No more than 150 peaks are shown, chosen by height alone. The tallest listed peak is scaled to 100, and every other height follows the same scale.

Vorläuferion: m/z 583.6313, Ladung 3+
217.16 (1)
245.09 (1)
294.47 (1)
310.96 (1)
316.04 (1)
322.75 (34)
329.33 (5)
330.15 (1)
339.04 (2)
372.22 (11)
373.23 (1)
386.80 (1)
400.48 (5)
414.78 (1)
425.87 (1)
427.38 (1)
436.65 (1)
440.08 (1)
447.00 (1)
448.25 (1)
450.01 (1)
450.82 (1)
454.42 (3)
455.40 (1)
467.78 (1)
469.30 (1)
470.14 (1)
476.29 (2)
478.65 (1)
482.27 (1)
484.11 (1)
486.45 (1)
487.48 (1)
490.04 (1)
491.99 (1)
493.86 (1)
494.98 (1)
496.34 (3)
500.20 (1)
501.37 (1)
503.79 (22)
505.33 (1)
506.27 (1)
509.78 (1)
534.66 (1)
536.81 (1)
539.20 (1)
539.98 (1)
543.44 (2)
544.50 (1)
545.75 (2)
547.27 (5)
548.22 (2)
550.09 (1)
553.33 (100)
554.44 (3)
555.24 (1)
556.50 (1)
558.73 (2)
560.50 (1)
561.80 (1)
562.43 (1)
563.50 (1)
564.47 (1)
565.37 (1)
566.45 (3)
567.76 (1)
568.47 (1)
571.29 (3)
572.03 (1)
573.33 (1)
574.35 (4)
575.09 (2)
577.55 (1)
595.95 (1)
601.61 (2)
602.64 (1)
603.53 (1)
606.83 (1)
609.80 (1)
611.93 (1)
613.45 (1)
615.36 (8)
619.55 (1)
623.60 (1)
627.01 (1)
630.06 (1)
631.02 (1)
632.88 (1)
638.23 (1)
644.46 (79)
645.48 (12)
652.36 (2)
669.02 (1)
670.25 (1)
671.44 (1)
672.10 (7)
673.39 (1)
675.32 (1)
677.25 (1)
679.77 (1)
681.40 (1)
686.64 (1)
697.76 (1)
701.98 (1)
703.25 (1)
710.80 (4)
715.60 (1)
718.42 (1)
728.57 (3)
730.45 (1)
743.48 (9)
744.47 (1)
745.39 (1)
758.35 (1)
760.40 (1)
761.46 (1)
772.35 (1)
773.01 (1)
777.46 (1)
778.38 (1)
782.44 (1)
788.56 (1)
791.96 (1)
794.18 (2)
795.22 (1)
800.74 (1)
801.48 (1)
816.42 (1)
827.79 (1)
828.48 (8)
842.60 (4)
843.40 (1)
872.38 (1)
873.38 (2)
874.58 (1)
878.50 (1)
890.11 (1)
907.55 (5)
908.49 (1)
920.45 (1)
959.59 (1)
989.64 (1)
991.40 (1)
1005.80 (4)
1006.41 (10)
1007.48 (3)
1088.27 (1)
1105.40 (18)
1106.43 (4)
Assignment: AAM(+15.99)DAGFNIVVPFAPGR
Estimated confidence: near certain, 99%
Other contenders: nothing close
Modified residues: oxidation on M3; Precursor error: +0.3 ppm; Share of listed intensity explained: 64%; Bond coverage: 7 of 16; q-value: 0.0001
Assigned peaks:
322.75: y6++
329.33: y3
372.22: y7++
400.48: y4
454.42: b9++
476.29: b5
503.79: b10++
547.27: y5
548.22: y5 isotope
553.33: b11++
644.46: y6
645.48: y6 isotope
743.48: y7
744.47: y7 isotope
842.60: y8
843.40: y8 isotope
907.55: b9
908.49: b9 isotope
1006.41: b10
1007.48: b10 isotope

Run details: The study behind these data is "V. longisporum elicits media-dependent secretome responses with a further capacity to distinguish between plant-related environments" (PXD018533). This one is from Verticillium longisporum. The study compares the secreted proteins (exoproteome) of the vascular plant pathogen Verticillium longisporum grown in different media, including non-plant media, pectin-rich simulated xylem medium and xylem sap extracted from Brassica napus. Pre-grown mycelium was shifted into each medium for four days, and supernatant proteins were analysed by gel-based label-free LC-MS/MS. Conditions of this sample: strain: Vl43; material: culture supernatant (exoproteome); medium: simulated xylem medium; time: 4 days in test medium after 4 days pre-culture. Enzyme used for proteolysis: trypsin. Fragment spectra were generated by CID and measured on LTQ Orbitrap Velos. Fragment tolerance: 0.5 m/z.